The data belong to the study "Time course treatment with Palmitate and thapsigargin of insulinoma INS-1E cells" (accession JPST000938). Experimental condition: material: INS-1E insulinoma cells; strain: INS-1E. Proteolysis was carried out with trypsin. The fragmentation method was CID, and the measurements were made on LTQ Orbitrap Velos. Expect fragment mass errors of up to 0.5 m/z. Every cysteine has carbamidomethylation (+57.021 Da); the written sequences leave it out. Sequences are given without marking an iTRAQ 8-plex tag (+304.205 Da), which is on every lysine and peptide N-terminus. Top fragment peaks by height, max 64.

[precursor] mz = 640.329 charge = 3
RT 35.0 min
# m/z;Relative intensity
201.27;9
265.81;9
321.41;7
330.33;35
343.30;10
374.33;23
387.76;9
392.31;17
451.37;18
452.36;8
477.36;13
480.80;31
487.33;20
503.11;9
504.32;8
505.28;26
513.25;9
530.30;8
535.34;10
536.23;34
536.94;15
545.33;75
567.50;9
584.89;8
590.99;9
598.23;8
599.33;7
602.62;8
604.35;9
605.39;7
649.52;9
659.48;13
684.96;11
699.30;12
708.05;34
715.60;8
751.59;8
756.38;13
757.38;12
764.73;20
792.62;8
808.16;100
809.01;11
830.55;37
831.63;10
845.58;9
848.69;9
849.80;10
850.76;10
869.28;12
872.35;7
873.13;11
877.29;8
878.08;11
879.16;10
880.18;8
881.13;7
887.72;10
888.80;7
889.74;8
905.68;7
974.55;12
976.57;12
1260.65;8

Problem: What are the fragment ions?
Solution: 530.30 -> y4, 265.81 -> y4++, 330.33 -> y5++ +E, 387.76 -> y6++ +D, 480.80 -> y8++ +GE, 545.33 -> y9++ +E, 708.05 -> y12++ +PLD, 764.73 -> y13++ +I, 392.31 -> b1 +S, 505.28 -> b2 +I, 715.60 -> b4 +PL, 830.55 -> b5 +D, 1260.65 -> b9, 873.13 -> b13++, 513.25 -> y4-NH3, 756.38 -> y6-H2O, 536.23 -> y9-H2O++, 487.33 -> b2-H2O, 477.36 -> a2, 659.48 -> y5 or y11++, 831.63 -> b5 13C

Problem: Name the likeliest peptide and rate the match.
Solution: SIPLDEGEDEAQRR (high, 99%)